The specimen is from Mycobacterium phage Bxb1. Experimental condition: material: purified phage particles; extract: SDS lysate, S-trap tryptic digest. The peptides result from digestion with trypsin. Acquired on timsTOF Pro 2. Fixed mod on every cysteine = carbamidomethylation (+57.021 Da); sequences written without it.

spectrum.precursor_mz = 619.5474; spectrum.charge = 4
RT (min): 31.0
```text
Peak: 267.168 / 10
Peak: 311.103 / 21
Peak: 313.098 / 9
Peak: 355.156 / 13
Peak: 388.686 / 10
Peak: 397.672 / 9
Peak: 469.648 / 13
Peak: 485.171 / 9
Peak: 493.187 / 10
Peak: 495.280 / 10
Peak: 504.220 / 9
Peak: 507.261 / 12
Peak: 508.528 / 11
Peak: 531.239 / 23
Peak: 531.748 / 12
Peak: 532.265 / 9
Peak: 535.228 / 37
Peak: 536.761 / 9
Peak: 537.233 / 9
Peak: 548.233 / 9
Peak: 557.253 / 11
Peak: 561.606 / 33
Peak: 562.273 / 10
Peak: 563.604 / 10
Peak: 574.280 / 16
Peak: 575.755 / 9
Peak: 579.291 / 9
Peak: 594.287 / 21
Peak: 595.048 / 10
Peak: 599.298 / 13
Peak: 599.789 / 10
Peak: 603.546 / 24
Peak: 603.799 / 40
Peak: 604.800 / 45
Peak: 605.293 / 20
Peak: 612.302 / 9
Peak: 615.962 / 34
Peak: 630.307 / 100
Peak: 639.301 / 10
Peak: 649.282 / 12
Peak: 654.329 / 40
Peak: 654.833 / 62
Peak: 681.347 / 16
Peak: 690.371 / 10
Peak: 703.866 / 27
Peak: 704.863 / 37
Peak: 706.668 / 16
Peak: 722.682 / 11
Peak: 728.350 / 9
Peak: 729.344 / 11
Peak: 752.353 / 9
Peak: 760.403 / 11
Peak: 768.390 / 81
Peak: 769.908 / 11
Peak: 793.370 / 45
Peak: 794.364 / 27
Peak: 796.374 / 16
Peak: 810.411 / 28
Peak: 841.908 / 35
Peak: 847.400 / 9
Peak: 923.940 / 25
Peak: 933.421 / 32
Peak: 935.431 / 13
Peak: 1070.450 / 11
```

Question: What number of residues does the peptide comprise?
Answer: Residue count: 20.

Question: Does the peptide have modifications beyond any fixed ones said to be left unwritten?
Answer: Yes, oxidation on M8.

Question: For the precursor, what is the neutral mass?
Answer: It is 2474.160 Da, since (m/z − 1.00728) × 4 gives that value.

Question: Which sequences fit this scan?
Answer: TKEGDVYM(+15.99)EVVFKHDYEELK (confidence 0.99)

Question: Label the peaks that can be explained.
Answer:
630.307: b6
768.390: y12++
654.833: y10++ M+1
604.800: y9++
793.370: b7
654.329: y10++
603.799: parent-CH4SO++++ M+1
535.228: b9++
841.908: y13++
615.962: y14+++
561.606: y13+++
933.421: y7
703.866: y11++
603.546: parent-CH4SO++++
531.239: b5
311.103: int(YM(+15.99))
594.287: y19++++
796.374: y6
681.347: y5
575.755: b10-H2O++
612.302: b6-H2O